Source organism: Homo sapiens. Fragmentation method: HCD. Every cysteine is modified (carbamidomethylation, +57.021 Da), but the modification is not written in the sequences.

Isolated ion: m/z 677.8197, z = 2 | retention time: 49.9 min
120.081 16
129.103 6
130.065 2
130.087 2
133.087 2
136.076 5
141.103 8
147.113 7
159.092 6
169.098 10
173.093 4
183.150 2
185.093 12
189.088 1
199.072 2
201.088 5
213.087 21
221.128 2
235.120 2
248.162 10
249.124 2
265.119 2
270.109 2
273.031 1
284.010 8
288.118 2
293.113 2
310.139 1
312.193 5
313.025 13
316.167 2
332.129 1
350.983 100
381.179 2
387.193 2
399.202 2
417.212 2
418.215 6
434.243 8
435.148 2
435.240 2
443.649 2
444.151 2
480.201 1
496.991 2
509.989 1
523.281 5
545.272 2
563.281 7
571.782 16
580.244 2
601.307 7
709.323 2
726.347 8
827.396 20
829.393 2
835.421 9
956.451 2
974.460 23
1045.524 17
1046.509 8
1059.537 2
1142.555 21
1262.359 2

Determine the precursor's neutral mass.
The m/z less the proton mass (1.00728), all multiplied by 2, is 1353.625 Da.

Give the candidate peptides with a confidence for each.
{"PDPAFTYEWTK": "high, 99%"}

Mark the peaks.
y7: 974.46
y9: 1142.56
b2: 213.09
y6: 827.40
imm F: 120.08
y9^2: 571.78
a2: 185.09
int. PA: 169.10
y2: 248.16
y3: 434.24
y5: 726.35
int. PA-CO: 141.10
y4: 563.28
y1: 147.11
y1-H2O: 129.10
imm W: 159.09
imm Y: 136.08
int. TY: 265.12
y5-NH3: 709.32
y1-NH3: 130.09
int. YE: 293.11
int. PAF: 316.17
b4: 381.18
int. TYEW: 580.24
y7-H2O: 956.45
int. FT-CO: 221.13
int. FT: 249.12
y4-H2O: 545.27
y3-NH3: 417.21
b3: 310.14

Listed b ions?
b2, b3 and b4.

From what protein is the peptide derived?
Uncharacterized protein C19orf44 (C19orf44, Q9H6X5), residues 536 to 546.